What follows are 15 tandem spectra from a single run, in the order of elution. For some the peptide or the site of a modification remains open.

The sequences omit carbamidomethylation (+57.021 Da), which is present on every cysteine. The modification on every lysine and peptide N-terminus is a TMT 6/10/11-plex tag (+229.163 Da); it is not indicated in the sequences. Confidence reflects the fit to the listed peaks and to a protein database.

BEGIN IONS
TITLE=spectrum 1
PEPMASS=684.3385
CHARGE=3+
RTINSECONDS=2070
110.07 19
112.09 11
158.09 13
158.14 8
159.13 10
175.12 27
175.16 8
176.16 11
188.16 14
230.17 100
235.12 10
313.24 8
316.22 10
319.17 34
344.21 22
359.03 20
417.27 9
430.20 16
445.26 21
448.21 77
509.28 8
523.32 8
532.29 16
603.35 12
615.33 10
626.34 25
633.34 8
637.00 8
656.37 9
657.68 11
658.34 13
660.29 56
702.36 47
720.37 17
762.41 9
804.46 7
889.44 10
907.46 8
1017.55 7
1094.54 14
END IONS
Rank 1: NTSTS[Phospho]PHKPDEGSR 0.95
Peak assignments: 110.07: imm(H) | 112.09: imm(R-NH3) | 158.09: y1-NH3+ | 175.12: y1+ | 230.17: whole tag | 235.12: internal-PH | 316.22: a1+ | 319.17: y3+ | 344.21: b1+ | 417.27: a2+ | 430.20: y4-H2O+ | 445.26: b2+ | 448.21: y4+ | 509.28: y7++ | 532.29: b3+ | 615.33: b4-H2O+ | 626.34: y9++ | 633.34: b4+ | 660.29: y6+ | 702.36: b5-H3PO4+ | 804.46: internal-PHKPD | 1017.55: y7+

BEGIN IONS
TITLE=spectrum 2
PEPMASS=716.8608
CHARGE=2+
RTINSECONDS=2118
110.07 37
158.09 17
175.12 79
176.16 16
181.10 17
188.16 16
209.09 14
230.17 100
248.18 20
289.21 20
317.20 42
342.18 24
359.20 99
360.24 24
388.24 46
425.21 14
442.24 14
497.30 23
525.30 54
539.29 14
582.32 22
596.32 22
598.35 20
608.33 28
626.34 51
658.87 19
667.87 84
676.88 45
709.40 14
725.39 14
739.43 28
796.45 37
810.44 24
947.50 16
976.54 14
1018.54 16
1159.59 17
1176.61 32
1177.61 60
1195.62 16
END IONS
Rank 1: SAHTLGPT[Phospho]PSR 0.99
Peak assignments: 110.07: imm(H) | 158.09: y1-NH3+ | 175.12: y1+ | 230.17: whole tag | 289.21: a1+ | 317.20: b1+ | 342.18: y3-NH3+ | 359.20: y3+ | 360.24: a2+ | 388.24: b2+ | 442.24: y4-H3PO4+ | 497.30: a3+ | 525.30: b3+ | 539.29: y5-H3PO4+ | 596.32: y6-H3PO4+ | 598.35: a4+ | 608.33: b4-H2O+ | 626.34: b4+ | 667.87: parent-H3PO4++ | 709.40: y7-H3PO4+ | 739.43: b5+ | 796.45: b6+ | 810.44: y8-H3PO4+ | 947.50: y9-H3PO4+ | 976.54: b8-H3PO4+ | 1018.54: y10-H3PO4+

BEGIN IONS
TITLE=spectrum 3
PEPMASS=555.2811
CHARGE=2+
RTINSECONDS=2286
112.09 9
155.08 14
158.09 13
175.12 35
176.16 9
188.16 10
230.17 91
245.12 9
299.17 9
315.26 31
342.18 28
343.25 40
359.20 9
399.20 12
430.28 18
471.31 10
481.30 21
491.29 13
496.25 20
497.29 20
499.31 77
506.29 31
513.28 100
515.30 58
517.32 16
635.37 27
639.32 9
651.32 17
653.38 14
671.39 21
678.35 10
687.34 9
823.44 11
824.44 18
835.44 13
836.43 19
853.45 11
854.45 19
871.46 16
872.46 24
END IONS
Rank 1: LSS[Phospho]PGPSR 0.99
Peak assignments: 112.09: imm(R-NH3) | 155.08: internal-PG | 158.09: y1-NH3+ | 175.12: y1+ | 230.17: whole tag | 245.12: y2-NH3+ | 315.26: a1+ | 342.18: y3-NH3+ | 343.25: b1+ | 359.20: y3+ | 399.20: y4-NH3+ | 430.28: b2+ | 496.25: y5-NH3+ | 499.31: b3-H3PO4+ | 506.29: parent-H3PO4++ | 513.28: y5+ | 653.38: b5-H3PO4+

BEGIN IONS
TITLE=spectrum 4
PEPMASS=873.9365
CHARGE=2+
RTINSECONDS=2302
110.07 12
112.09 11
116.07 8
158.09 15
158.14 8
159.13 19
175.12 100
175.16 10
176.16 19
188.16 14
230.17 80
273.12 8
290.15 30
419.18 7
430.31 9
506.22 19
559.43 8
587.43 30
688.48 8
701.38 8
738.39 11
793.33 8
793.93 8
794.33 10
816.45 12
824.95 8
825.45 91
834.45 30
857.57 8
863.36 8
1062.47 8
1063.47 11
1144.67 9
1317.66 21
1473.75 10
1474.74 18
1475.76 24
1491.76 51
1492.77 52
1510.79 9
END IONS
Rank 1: KTVS[Phospho]ASESEDR 0.95
Peak assignments: 112.09: imm(R-NH3) | 158.09: y1-NH3+ | 175.12: y1+ | 230.17: whole tag | 273.12: y2-NH3+ | 290.15: y2+ | 419.18: y3+ | 506.22: y4+ | 559.43: a1+ | 587.43: b1+ | 688.48: b2+ | 793.33: y7+ | 824.95: parent-H3PO4++ | 1062.47: y10-H3PO4+

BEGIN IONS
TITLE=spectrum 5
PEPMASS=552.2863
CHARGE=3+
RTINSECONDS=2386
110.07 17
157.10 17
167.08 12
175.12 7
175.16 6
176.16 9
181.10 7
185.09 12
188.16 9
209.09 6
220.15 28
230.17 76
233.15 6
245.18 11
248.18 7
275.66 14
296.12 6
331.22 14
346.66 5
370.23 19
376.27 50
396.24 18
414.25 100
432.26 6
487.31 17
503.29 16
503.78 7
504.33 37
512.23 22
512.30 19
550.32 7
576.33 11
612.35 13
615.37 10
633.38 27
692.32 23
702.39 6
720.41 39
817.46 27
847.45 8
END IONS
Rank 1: TT[Phospho]PTQPSEQK 0.95 or TTPT[Phospho]QPSEQK 0.05
Positional isomers that this scan does not fully resolve.
Peak assignments, assuming the first: 157.10: internal-PS-CO | 167.08: internal-PS-H2O | 185.09: internal-PS | 230.17: whole tag | 331.22: b1+ | 376.27: y1+ | 414.25: b2-H3PO4+ | 487.31: y2-NH3+ | 504.33: y2+ | 512.23: b2+ | 612.35: b4-H3PO4+ | 615.37: y3-H2O+ | 633.38: y3+ | 692.32: b4-H2O+ | 702.39: y4-H2O+ | 720.41: y4+ | 817.46: y5+

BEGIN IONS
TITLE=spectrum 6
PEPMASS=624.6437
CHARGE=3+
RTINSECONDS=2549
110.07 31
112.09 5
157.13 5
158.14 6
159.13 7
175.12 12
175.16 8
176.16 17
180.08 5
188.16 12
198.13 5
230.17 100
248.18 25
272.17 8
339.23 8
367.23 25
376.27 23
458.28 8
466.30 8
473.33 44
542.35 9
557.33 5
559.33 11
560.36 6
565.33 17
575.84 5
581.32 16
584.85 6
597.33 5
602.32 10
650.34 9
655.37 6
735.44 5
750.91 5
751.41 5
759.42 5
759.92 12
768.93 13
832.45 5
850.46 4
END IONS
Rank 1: HVDS[Phospho]LSQRS[Phospho]PK 0.50 or HVDSLS[Phospho]QRS[Phospho]PK 0.40 or HVDS[Phospho]LS[Phospho]QRSPK 0.10
Positional isomers that this scan does not fully resolve.
Peak assignments, assuming the first: 110.07: imm(H) | 112.09: imm(R-NH3) | 230.17: whole tag | 339.23: a1+ | 367.23: b1+ | 376.27: y1+ | 466.30: b2+ | 473.33: y2+ | 542.35: y3-H3PO4+ | 581.32: b3+ | 650.34: b4-H3PO4+ | 850.46: b6-H3PO4+

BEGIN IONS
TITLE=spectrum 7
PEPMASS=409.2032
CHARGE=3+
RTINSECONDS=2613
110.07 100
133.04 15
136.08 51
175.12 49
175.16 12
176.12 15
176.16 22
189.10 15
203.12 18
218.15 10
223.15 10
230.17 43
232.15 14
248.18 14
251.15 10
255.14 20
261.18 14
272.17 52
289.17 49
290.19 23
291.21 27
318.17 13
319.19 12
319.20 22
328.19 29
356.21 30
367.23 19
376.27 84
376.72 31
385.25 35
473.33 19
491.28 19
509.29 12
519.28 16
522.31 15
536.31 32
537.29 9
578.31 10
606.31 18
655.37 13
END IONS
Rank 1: SGYS[Phospho]HLPR 0.65 or S[Phospho]GYSHLPR 0.30
Positional isomers that this scan does not fully resolve.
Peak assignments, assuming the first: 110.07: imm(H) | 136.08: imm(Y) | 175.12: y1+ | 230.17: whole tag | 255.14: y2-NH3+ | 272.17: y2+ | 356.21: b2-H2O+ | 385.25: y3+ | 509.29: a3+ | 519.28: b3-H2O+ | 522.31: y4+ | 537.29: b3+ | 606.31: b4-H3PO4+

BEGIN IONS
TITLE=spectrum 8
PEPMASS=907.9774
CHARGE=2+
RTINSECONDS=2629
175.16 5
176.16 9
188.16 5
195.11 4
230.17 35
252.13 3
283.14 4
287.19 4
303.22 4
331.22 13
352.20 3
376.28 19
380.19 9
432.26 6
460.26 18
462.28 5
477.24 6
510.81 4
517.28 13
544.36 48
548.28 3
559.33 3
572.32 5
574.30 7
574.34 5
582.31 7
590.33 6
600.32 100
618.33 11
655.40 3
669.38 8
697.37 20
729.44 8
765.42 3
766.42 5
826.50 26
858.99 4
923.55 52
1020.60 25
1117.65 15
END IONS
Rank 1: TEGT[Phospho]PPPPGQPAK 0.99
Peak assignments: 195.11: internal-PP | 230.17: whole tag | 252.13: internal-PPG | 283.14: internal-PGQ | 303.22: a1+ | 331.22: b1+ | 376.28: y1+ | 380.19: internal-PPGQ | 432.26: a2+ | 460.26: b2+ | 462.28: y7++ | 477.24: internal-PPPGQ | 510.81: y8++ | 517.28: b3+ | 544.36: y3+ | 548.28: internal-PPGQPA | 559.33: y9++ | 574.30: internal-PPPPGQ | 600.32: b4-H3PO4+ | 655.40: y4-NH3+ | 697.37: b5-H3PO4+ | 729.44: y5+ | 826.50: y6+ | 858.99: parent-H3PO4++ | 923.55: y7+ | 1020.60: y8+ | 1117.65: y9+

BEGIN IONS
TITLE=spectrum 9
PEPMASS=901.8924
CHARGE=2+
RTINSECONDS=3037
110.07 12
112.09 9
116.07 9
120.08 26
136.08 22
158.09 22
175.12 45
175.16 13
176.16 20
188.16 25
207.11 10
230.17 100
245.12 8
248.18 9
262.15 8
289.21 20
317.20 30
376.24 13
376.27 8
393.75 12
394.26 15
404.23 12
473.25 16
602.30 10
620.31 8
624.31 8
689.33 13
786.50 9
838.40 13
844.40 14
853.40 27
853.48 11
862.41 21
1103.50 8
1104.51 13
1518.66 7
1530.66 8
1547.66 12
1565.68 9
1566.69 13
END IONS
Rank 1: SSS[Phospho]ESYTQSFQSR 0.55 or SSSES[Phospho]YTQSFQSR 0.35
Positional isomers that this scan does not fully resolve.
Peak assignments, assuming the first: 112.09: imm(R-NH3) | 120.08: imm(F) | 136.08: imm(Y) | 158.09: y1-NH3+ | 175.12: y1+ | 230.17: whole tag | 245.12: y2-NH3+ | 262.15: y2+ | 289.21: a1+ | 317.20: b1+ | 376.24: a2+ | 404.23: b2+ | 473.25: b3-H3PO4+ | 602.30: b4-H3PO4+ | 624.31: y5+ | 689.33: b5-H3PO4+ | 1103.50: y9+

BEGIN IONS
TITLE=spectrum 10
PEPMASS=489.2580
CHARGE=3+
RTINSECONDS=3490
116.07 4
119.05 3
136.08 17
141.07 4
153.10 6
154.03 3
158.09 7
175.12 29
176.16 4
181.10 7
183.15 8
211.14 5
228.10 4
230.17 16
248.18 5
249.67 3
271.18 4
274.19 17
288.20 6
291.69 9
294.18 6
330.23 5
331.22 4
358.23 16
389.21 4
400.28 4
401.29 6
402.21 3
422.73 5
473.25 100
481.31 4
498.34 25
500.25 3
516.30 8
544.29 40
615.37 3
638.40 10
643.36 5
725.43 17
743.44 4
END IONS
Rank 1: QDAVSGT[Phospho]PLLR 0.90 or QDAVS[Phospho]GTPLLR 0.10
Positional isomers that this scan does not fully resolve.
Peak assignments, assuming the first: 158.09: y1-NH3+ | 175.12: y1+ | 183.15: internal-PL-CO | 211.14: internal-PL | 230.17: whole tag | 249.67: y4++ | 271.18: y2-NH3+ | 288.20: y2+ | 330.23: a1+ | 358.23: b1+ | 401.29: y3+ | 473.25: b2+ | 481.31: y4-NH3+ | 498.34: y4+ | 516.30: a3+ | 544.29: b3+ | 615.37: a4+ | 638.40: y6-H3PO4+ | 643.36: b4+ | 725.43: y7-H3PO4+

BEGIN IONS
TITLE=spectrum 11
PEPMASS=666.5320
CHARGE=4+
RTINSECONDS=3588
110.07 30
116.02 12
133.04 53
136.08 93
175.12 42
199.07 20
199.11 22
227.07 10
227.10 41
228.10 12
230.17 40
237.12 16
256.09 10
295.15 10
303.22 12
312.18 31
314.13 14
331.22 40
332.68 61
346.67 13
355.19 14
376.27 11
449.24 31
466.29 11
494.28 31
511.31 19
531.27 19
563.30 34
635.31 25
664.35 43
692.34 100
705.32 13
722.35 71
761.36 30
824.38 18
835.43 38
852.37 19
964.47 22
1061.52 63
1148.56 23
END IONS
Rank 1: TYS[Phospho]ECEDGTYSPEISWHHR 0.99
Peak assignments: 110.07: imm(H) | 133.04: imm(C(cam)) | 136.08: imm(Y) | 175.12: y1+ | 199.11: internal-PE-CO | 227.10: internal-PE | 230.17: whole tag | 295.15: y2-NH3+ | 303.22: a1+ | 312.18: y2+ | 314.13: internal-SPE | 331.22: b1+ | 449.24: y3+ | 466.29: a2+ | 494.28: b2+ | 531.27: y8++ | 563.30: b3-H3PO4+ | 635.31: y4+ | 692.34: b4-H3PO4+ | 705.32: y5-NH3+ | 722.35: y5+ | 835.43: y6+ | 852.37: b5-H3PO4+ | 964.47: y7+ | 1061.52: y8+ | 1148.56: y9+

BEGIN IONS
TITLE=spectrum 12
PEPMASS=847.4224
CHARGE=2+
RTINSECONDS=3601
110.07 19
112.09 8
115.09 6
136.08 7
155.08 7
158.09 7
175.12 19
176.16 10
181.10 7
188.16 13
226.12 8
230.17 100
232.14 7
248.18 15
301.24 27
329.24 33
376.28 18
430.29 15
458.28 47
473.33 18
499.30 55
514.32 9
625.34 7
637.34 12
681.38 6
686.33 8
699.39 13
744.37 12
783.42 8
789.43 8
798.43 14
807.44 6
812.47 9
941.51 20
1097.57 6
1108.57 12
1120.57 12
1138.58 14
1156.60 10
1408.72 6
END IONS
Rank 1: VEPGSLESS[Phospho]PGLGR 0.95 or VEPGSLES[Phospho]SPGLGR 0.05
Positional isomers that this scan does not fully resolve.
Peak assignments, assuming the first: 112.09: imm(R-NH3) | 155.08: internal-PG | 158.09: y1-NH3+ | 175.12: y1+ | 230.17: whole tag | 232.14: y2+ | 301.24: a1+ | 329.24: b1+ | 430.29: a2+ | 458.28: b2+ | 499.30: y5+ | 681.38: b5-H2O+ | 699.39: b5+ | 798.43: parent-H3PO4++ | 812.47: b6+ | 941.51: b7+ | 1097.57: b9-H3PO4+ | 1138.58: y12-H3PO4+

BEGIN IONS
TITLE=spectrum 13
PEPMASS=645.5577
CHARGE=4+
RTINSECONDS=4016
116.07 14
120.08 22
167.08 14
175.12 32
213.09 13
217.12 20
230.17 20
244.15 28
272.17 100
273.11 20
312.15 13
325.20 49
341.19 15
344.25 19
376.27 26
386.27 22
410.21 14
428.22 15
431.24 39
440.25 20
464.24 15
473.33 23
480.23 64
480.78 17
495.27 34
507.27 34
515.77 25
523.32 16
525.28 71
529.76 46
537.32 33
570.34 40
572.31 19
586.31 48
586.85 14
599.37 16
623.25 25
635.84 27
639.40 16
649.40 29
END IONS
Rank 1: RPPS[Phospho]PDVIVLSDNEQPSS[Phospho]PR 0.95
Peak assignments: 175.12: y1+ | 213.09: internal-PD | 230.17: whole tag | 272.17: y2+ | 312.15: internal-PDV | 325.20: b4-H3PO4++ | 341.19: y3-H3PO4+ | 386.27: b1+ | 428.22: y4-H3PO4+ | 431.24: b6-H3PO4++ | 480.23: b6++ | 480.78: b7-H3PO4++ | 525.28: y5-H3PO4+ | 529.76: b7++ | 537.32: b8-H3PO4++ | 586.31: b8++ | 586.85: b9-H3PO4++ | 623.25: y5+ | 635.84: b9++ | 649.40: b4-H3PO4+

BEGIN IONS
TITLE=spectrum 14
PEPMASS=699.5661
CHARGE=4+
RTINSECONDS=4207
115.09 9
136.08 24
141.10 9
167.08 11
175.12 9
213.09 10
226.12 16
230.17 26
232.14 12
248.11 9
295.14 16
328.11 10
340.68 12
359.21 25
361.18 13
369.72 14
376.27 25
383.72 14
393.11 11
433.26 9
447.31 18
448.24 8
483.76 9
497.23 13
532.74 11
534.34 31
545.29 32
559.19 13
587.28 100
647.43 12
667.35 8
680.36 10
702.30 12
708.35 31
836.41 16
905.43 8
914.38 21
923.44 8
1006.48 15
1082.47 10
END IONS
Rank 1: EWYQSTIPQS[Phospho]PSPAPDDPEEGR 0.45 or EWYQSTIPQSPS[Phospho]PAPDDPEEGR 0.40 or EWYQST[Phospho]IPQSPSPAPDDPEEGR 0.10
Positional isomers that this scan does not fully resolve.
Peak assignments, assuming the first: 136.08: imm(Y) | 175.12: y1+ | 213.09: internal-PD | 226.12: internal-PQ | 230.17: whole tag | 232.14: y2+ | 328.11: internal-PDD | 359.21: b1+ | 361.18: y3+ | 393.11: internal-PQS[Phospho] | 545.29: b2+ | 587.28: y5+ | 680.36: a3+ | 702.30: y6+ | 708.35: b3+ | 836.41: b4+ | 905.43: b5-H2O+ | 914.38: y8+ | 923.44: b5+ | 1006.48: b6-H2O+ | 1082.47: y10+

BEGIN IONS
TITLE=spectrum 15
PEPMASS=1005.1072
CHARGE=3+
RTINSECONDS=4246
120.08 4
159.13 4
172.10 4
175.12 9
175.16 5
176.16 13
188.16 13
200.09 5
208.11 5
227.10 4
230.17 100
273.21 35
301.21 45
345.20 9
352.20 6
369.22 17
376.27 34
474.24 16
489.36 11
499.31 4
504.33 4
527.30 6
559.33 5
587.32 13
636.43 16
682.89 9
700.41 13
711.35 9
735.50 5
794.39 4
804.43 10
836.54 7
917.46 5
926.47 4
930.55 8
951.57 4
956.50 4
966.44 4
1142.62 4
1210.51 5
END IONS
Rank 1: APES[Phospho]DT[Phospho]GDEDQDQERDTVFLK 0.99
Peak assignments: 120.08: imm(F) | 227.10: internal-PE | 230.17: whole tag | 273.21: a1+ | 301.21: b1+ | 376.27: y1+ | 489.36: y2+ | 499.31: a3+ | 527.30: b3+ | 636.43: y3+ | 682.89: y9++ | 711.35: b5-H3PO4+ | 735.50: y4+ | 804.43: y11++ | 836.54: y5+ | 917.46: y13-H2O++ | 926.47: y13++ | 951.57: y6+

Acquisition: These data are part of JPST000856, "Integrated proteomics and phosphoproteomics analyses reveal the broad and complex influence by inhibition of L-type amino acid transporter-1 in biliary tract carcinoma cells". Sample origin: Homo sapiens. Sample details: strain: KKU-100; material: biliary tract cancer cells; extract: IMAC phosphopeptide enrichment. The peptides result from digestion with trypsin. Run on Q Exactive.